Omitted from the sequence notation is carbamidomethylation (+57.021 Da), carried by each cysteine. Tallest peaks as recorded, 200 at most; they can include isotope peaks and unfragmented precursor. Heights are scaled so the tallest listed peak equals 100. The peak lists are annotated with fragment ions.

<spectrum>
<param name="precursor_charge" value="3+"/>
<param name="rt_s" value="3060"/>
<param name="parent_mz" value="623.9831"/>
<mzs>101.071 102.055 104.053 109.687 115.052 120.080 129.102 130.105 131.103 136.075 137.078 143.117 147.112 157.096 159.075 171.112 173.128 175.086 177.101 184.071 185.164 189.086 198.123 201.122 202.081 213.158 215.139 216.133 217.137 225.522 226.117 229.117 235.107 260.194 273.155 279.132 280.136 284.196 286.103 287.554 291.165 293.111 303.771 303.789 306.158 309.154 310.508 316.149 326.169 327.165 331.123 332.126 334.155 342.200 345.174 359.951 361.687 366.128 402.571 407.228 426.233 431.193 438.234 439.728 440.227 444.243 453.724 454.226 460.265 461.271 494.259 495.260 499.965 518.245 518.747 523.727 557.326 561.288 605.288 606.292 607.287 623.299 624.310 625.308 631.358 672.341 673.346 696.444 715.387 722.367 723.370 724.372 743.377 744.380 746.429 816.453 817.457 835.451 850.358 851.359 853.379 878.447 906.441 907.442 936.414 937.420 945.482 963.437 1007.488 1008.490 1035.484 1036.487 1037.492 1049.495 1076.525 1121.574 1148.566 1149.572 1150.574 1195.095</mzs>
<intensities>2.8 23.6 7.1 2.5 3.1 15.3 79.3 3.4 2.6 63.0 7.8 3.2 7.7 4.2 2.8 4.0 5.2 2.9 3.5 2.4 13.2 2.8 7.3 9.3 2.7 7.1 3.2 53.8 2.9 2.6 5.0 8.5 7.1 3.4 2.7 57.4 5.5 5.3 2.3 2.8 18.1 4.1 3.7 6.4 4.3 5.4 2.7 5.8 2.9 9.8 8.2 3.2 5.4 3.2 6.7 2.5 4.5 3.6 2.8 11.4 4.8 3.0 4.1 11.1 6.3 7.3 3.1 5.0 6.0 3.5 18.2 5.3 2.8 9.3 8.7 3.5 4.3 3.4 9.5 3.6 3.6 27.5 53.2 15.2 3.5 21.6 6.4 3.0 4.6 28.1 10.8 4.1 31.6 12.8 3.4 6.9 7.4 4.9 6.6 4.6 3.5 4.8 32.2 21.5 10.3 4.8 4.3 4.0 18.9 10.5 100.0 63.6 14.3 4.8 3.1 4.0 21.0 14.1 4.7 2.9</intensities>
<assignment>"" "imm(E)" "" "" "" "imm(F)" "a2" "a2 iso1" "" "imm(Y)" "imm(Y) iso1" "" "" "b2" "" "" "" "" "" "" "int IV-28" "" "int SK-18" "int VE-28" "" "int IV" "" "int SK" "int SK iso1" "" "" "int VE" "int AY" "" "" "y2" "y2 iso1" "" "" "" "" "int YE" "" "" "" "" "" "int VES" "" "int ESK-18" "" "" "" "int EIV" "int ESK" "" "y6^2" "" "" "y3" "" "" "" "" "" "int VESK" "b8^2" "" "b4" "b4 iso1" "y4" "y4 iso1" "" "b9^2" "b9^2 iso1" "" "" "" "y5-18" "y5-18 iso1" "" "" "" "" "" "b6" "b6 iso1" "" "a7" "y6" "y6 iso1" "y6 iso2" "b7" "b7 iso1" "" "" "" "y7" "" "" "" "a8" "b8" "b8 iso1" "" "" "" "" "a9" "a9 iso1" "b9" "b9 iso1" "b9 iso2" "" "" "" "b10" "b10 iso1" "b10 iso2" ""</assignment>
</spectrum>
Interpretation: VGFRPDAYEIVESKPY
Match confidence: 99%
Theoretical neutral mass: 1868.9309 Da
Precursor mass error: -1.8 ppm
Intensity explained: 71%
Stretches of unproven order: V1-G2, F3-R4, P5-D6, V11-E12, P15-Y16

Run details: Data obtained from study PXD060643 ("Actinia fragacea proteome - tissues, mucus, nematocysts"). Species: Actinia fragacea. Enzyme used for proteolysis: trypsin. How were the spectra acquired? On Q Exactive HF, using HCD.